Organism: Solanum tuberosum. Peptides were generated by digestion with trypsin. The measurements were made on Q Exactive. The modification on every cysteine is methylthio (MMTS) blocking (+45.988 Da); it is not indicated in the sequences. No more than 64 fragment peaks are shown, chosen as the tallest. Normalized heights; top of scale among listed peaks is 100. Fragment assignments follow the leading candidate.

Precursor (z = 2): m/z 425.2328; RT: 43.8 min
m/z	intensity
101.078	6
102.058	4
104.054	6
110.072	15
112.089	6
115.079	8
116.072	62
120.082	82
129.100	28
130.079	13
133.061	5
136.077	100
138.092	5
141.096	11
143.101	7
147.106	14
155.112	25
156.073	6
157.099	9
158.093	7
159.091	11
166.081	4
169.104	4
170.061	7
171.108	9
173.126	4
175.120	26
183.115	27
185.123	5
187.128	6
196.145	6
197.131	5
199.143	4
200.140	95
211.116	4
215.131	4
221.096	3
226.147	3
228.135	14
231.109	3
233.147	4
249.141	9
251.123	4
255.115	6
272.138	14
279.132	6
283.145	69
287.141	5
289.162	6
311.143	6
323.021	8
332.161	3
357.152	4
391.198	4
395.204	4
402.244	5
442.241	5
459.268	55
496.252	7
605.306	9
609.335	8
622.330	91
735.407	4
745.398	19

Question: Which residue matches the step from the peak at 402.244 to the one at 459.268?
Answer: A difference of 57.024 is observed; it matches glycine (G), residue mass 57.021.

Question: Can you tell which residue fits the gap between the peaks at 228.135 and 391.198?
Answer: The two peaks differ by 163.063; this matches tyrosine (Y), residue mass 163.063.

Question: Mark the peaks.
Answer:
immonium Y	136.077
y1-NH3	158.093
y1	175.120
a2	200.140
b2	228.135
y2-NH3	272.138
y2	289.162
b3	391.198
y3	402.244
y4-NH3	442.241
y4	459.268
y5-NH3	605.306
y5	622.330
y6	735.407

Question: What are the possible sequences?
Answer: NLYGLNR
Assignment confidence: near certain
Lower-ranked matches: none

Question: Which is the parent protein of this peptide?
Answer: Sorting and assembly machinery (Sam50) protein (LOC102601164, M1CZK6), residues 482 to 488 (not unique: other genes encoding it, 1).

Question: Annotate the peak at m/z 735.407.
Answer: m/z 735.407 is y6: the last 6 residues (LYGLNR), charge 1+.

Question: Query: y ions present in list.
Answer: y1, y2, y3, y4, y5 and y6.